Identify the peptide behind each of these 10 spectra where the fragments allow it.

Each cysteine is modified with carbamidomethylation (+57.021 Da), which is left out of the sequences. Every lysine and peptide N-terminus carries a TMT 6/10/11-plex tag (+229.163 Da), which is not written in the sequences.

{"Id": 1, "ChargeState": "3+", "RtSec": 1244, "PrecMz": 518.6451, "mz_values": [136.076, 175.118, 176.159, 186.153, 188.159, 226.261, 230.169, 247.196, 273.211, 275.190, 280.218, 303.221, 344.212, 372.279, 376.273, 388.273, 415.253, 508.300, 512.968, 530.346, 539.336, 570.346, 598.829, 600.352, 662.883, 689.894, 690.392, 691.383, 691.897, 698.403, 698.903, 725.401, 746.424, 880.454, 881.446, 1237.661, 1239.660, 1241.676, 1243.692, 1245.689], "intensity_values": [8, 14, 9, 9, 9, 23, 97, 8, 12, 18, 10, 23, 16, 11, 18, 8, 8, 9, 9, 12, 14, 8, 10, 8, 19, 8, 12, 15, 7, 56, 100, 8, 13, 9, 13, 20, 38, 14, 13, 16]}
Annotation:
Y immonium 136.08
intact tag 230.17
b(1) 344.21
y(1) 376.27
b(2) 415.25
b(6)++ 508.30
precursor-NH3+++ 512.97
y(2) 539.34
y(6)++ 570.35
y(4) 725.40
ID: NAGKGEYK (90%)
Backbone bonds with an ion: 5 of 7

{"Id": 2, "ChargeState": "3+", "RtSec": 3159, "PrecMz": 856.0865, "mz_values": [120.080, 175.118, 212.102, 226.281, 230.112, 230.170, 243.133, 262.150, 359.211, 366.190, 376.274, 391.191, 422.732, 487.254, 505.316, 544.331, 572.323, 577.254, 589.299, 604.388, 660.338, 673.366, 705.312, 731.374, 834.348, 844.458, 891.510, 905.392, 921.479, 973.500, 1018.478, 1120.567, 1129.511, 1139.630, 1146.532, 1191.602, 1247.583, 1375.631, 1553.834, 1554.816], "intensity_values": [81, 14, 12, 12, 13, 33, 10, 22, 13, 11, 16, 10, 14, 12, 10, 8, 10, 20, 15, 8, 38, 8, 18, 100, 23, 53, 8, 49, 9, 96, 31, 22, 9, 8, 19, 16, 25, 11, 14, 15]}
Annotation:
F immonium 120.08
y(1) 175.12
internal QT-H2O 212.10
internal QT 230.11
intact tag 230.17
internal LE 243.13
y(2) 262.15
b(1) 359.21
y(3) 391.19
y(5) 577.25
b(3) 589.30
b(4) 660.34
y(6) 705.31
b(5) 731.37
y(7) 834.35
b(6) 844.46
y(8) 905.39
b(7) 973.50
y(9) 1018.48
b(8) 1120.57
y(10)-NH3 1129.51
y(10) 1146.53
b(9) 1191.60
y(11) 1247.58
y(12) 1375.63
ID: ETEAALEFAQTQLAEQGEESR (99%)
Backbone bonds with an ion: 18 of 20

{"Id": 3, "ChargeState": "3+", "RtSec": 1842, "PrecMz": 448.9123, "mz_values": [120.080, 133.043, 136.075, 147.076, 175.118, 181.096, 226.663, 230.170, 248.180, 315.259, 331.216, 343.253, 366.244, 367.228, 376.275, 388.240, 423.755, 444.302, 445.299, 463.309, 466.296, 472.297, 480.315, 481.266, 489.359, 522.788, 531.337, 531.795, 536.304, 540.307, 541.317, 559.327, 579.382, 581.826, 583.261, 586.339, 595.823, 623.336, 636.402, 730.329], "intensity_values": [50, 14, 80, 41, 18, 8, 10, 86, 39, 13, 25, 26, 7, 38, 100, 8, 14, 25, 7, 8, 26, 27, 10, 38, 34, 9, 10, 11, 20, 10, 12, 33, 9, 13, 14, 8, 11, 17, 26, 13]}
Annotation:
C(cam) immonium 133.04
Y immonium 136.08
intact tag 230.17
a(1) 315.26
b(1) 343.25
y(1) 376.28
a(2) 444.30
b(2) 472.30
a(3) 531.34
y(2) 536.30
b(3)-H2O 541.32
b(3) 559.33
y(3) 623.34
ID: IESYSCK (98%)
Backbone bonds with an ion: 6 of 6

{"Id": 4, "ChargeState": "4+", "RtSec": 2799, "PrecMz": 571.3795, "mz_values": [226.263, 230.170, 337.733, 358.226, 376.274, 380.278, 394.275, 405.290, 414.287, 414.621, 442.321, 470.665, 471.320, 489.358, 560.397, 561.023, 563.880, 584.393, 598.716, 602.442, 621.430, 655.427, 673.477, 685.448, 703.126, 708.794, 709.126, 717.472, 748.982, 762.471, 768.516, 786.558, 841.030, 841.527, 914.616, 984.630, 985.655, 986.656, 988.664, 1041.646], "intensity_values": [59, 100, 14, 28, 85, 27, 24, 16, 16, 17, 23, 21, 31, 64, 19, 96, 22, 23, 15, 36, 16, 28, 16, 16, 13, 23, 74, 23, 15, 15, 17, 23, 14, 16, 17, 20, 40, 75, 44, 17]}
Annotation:
intact tag 230.17
b(2)++ 337.73
y(1) 376.27
b(3)++ 394.28
b(5)+++ 414.62
y(2) 489.36
b(9)+++ 561.02
b(10)+++ 598.72
y(3) 602.44
b(5)++ 621.43
y(4) 717.47
b(9)++ 841.03
b(9)++ 13C 841.53
y(7) 1041.65
ID: SKLPKPVQDLIK (99%)
Backbone bonds with an ion: 7 of 11

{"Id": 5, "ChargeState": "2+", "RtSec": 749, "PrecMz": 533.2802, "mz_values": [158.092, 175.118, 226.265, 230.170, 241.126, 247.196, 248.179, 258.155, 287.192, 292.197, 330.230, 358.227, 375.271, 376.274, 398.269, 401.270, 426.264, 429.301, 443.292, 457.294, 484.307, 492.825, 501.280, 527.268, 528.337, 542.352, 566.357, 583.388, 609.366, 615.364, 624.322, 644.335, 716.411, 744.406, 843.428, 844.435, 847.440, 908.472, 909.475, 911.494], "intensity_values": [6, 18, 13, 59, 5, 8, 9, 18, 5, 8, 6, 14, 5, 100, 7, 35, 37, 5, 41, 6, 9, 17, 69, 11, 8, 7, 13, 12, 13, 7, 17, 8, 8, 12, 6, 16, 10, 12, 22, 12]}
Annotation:
y(1)-NH3 158.09
y(1) 175.12
intact tag 230.17
y(2)-CH4SO 258.16
a(1) 330.23
b(1) 358.23
a(2) 429.30
b(2) 457.29
precursor-CH4SO++ 501.28
b(3) 528.34
b(4) 615.36
y(6)-CH4SO 644.34
a(5) 716.41
b(5) 744.41
ID: QVASEM[Oxidation]R (90%)
Backbone bonds with an ion: 6 of 6

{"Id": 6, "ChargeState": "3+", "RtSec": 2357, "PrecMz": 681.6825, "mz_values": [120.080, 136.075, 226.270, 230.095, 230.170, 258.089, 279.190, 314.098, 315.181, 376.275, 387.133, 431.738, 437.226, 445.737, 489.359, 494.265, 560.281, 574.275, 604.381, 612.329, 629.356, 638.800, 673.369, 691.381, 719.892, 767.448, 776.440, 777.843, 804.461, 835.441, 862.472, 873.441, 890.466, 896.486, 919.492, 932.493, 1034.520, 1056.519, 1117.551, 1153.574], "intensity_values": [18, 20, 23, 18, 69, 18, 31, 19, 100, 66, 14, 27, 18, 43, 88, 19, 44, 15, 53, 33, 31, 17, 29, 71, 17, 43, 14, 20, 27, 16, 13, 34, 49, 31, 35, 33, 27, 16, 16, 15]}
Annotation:
F immonium 120.08
Y immonium 136.08
internal PC-CO 230.10
intact tag 230.17
internal PC 258.09
b(3)++ 315.18
y(1) 376.28
internal PCE 387.13
b(5)-NH3++ 437.23
b(5)++ 445.74
y(2) 489.36
b(6)++ 494.27
b(7)++ 574.28
y(3) 604.38
b(3)-NH3 612.33
b(3) 629.36
b(8)++ 638.80
y(4) 767.45
b(10)++ 777.84
a(5) 862.47
b(5)-NH3 873.44
b(5) 890.47
y(5) 896.49
y(6) 1056.52
y(7) 1153.57
ID: RQDFNPCEYDLK (99%)
Backbone bonds with an ion: 8 of 11

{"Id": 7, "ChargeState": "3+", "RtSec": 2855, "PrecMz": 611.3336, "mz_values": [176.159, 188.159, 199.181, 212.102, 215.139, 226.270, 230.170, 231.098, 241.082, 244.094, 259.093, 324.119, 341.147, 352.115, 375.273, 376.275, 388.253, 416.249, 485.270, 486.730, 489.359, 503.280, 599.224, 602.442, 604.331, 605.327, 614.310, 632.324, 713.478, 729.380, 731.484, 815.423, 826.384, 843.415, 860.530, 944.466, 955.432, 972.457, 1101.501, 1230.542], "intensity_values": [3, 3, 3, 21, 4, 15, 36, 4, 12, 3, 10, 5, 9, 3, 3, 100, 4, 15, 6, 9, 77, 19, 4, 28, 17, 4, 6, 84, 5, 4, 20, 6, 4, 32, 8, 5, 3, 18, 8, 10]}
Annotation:
internal PN 212.10
intact tag 230.17
internal EE-CO 231.10
internal EE-H2O 241.08
internal NE 244.09
internal EE 259.09
internal EPN 341.15
y(1) 376.28
a(1) 388.25
b(1) 416.25
b(2)-H2O 485.27
y(2) 489.36
b(2) 503.28
y(3) 602.44
a(3) 604.33
precursor-H2O+++ 605.33
b(3)-H2O 614.31
b(3) 632.32
y(4)-H2O 713.48
b(4) 729.38
y(4) 731.48
a(5) 815.42
b(5)-NH3 826.38
b(5) 843.42
y(5) 860.53
a(6) 944.47
b(6)-NH3 955.43
b(6) 972.46
b(7) 1101.50
b(8) 1230.54
ID: WSEPNEEELIK (99%)
Backbone bonds with an ion: 10 of 10

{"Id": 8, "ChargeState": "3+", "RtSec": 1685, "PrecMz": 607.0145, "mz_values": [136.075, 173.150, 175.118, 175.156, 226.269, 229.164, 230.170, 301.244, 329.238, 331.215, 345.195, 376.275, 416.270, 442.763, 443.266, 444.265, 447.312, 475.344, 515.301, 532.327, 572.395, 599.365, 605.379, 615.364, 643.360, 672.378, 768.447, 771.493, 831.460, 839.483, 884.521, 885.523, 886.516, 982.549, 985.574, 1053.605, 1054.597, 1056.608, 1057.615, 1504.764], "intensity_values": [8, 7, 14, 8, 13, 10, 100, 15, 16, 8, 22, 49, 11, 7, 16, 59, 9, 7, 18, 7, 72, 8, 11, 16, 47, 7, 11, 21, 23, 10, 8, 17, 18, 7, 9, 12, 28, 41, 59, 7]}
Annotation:
y(1) 175.12
intact tag 230.17
b(7)++ 672.38
ID: LEKEEQQTLSR (60%)

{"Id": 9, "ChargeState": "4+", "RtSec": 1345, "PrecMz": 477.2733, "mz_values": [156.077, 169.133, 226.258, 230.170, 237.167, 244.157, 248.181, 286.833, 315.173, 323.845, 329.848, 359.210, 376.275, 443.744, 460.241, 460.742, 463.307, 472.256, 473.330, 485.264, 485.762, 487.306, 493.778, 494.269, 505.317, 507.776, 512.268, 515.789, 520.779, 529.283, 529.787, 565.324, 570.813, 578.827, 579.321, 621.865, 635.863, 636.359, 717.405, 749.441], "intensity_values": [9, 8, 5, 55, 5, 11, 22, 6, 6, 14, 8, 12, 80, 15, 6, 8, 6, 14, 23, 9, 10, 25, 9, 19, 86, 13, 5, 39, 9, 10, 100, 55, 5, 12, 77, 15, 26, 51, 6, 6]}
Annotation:
intact tag 230.17
y(2)-H2O++ 244.16
b(6)+++ 329.85
b(1) 359.21
y(1) 376.28
b(5)++ 443.74
b(6)-H2O++ 485.26
b(6)-H2O++ 13C 485.76
y(2)-H2O 487.31
b(6)++ 494.27
y(2) 505.32
b(7)-H2O++ 520.78
b(7)++ 529.79
b(8)-NH3++ 570.81
b(8)++ 579.32
b(9)++ 635.86
y(3) 636.36
y(4) 749.44
ID: EHRPHTAVLMEK (99%)
Backbone bonds with an ion: 8 of 11

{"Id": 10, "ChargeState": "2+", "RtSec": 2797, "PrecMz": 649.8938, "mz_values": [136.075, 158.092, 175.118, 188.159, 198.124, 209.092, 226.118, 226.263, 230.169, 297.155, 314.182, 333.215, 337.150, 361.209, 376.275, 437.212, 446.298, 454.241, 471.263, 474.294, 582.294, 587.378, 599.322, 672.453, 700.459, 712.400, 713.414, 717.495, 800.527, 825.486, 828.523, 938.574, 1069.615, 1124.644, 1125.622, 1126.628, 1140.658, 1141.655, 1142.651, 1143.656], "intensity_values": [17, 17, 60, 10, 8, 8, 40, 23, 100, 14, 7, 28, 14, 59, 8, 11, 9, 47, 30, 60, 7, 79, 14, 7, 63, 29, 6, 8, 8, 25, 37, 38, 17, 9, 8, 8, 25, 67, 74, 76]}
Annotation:
y(1)-NH3 158.09
y(1) 175.12
internal QP-CO 198.12
internal QP 226.12
intact tag 230.17
internal PQA 297.16
a(1) 333.22
b(1) 361.21
a(2) 446.30
y(4)-NH3 454.24
y(4) 471.26
b(2) 474.29
y(5)-NH3 582.29
b(3) 587.38
y(5) 599.32
b(4) 700.46
y(6) 712.40
a(5) 800.53
y(7) 825.49
b(5) 828.52
y(8) 938.57
ID: MLLLQPQAR (99%)
Backbone bonds with an ion: 6 of 8

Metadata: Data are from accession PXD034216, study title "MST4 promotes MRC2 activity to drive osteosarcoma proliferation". The sample was obtained from Homo sapiens. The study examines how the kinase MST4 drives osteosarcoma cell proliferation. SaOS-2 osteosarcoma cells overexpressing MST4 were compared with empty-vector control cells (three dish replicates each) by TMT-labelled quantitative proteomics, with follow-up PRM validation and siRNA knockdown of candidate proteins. Digestion was done with trypsin. Instrument: Orbitrap Fusion (fragmentation by HCD).